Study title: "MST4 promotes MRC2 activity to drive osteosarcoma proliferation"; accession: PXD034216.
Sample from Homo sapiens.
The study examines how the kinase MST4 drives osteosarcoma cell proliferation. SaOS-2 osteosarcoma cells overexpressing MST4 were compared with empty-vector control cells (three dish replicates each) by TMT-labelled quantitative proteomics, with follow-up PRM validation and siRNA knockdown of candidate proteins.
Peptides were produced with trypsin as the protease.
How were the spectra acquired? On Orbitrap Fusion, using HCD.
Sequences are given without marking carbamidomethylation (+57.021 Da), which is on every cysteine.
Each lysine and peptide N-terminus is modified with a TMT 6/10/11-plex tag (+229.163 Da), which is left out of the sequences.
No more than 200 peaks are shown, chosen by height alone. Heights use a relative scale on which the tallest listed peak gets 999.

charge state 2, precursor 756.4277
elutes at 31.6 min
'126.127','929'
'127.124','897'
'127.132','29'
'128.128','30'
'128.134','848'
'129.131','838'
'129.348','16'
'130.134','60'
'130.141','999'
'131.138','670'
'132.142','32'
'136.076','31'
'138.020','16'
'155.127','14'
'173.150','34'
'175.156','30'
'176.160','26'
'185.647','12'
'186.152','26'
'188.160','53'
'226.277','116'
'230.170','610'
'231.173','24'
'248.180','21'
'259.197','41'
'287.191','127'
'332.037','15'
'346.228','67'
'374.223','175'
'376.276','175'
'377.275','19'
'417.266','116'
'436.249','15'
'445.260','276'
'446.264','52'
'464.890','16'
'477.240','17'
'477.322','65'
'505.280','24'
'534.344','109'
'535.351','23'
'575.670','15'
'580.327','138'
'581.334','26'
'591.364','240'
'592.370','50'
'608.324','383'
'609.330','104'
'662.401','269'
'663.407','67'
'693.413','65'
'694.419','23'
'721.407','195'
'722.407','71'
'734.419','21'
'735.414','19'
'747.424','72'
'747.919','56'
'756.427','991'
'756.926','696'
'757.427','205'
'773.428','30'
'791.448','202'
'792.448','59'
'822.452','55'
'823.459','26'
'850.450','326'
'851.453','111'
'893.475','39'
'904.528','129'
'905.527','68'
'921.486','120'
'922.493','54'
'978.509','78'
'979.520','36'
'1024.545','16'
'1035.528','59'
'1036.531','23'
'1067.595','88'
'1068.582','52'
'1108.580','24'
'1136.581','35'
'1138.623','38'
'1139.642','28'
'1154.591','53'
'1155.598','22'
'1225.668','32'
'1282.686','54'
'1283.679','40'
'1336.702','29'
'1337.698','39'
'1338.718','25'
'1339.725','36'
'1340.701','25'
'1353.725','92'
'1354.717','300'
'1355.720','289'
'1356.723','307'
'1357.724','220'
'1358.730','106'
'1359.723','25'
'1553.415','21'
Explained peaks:
y1 376.276
y2 477.322
y3 534.344
y4 591.364
y5 662.401
y6 791.448
y7 904.528
y8 1067.595
y9 1138.623
y10 1225.668
b1 287.191
b2 374.223
b3 445.260
b4 608.324
b5 721.407
b6 850.450
b7 921.486
b8 978.509
b9 1035.528
b10 1136.581
y6-18 773.428
a1 259.197
a2 346.228
a3 417.266
a4 580.327
a5 693.413
a6 822.452
a10 1108.580
precursor-18^2 747.424
precursor^2 756.427
immonium Y 136.076
cleaved tag 230.170
reporter ion 126.127
reporter ion 127.124
reporter ion 127.132
reporter ion 128.128
reporter ion 128.134
reporter ion 129.131
reporter ion 130.134
reporter ion 130.141
reporter ion 131.138
reporter ion iso1 132.142
cleaved tag iso1 231.173
y1 iso1 377.275
b3 iso1 446.264
y3 iso1 535.351
a4 iso1 581.334
y4 iso1 592.370
b4 iso1 609.330
y5 iso1 663.407
a5 iso1 694.419
b5 iso1 722.407
precursor-18^2 iso1 747.919
precursor^2 iso1 756.926
precursor^2 iso2 757.427
y6 iso1 792.448
a6 iso1 823.459
b6 iso1 851.453
y7 iso1 905.527
b7 iso1 922.493
b8 iso1 979.520
b9 iso1 1036.531
Hits:
* GSAYLEAGGTK (very high, 99%)
Precursor error: +0.8 ppm; Share of listed intensity explained: 84%; Backbone bonds with an ion: 10 of 10; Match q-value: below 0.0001; From protein: Exosome complex component MTR3 (EXOSC6, Q5RKV6); Location: 51-61; Taxon: Homo sapiens; Neutral mass: 1510.841 Da